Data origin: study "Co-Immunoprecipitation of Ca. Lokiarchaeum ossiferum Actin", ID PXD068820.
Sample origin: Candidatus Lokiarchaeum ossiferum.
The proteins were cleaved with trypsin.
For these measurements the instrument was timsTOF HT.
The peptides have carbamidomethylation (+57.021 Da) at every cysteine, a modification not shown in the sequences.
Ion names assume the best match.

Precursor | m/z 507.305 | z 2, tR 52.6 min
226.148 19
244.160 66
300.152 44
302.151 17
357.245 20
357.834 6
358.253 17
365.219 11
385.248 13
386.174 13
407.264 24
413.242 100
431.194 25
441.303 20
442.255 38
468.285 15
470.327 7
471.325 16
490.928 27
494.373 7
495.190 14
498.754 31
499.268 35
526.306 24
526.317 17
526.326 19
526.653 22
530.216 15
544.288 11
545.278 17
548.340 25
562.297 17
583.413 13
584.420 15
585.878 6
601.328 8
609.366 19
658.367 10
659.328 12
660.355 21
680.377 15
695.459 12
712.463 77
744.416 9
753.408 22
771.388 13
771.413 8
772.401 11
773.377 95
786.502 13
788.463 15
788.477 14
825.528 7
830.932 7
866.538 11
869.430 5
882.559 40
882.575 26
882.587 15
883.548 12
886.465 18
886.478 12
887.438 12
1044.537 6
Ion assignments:
244.160,y2 +PK
357.245,y3 +I
470.327,y4 +I
583.413,y5 +I
712.463,y6 +E
825.528,y7 +L
882.559,y8 +G
302.151,b3 +MGL
431.194,b4 +E
544.288,b5 +I
Proposed peptide: MGLEIIIPK - secure
Modified residues: none; Explained intensity: 21%; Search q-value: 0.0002; From protein: Bifunctional protein GlmU (NEF87_004029, A0ABY6HZ72); Taxon: Candidatus Lokiarchaeum; Residues whose order the peaks leave open: P8-K9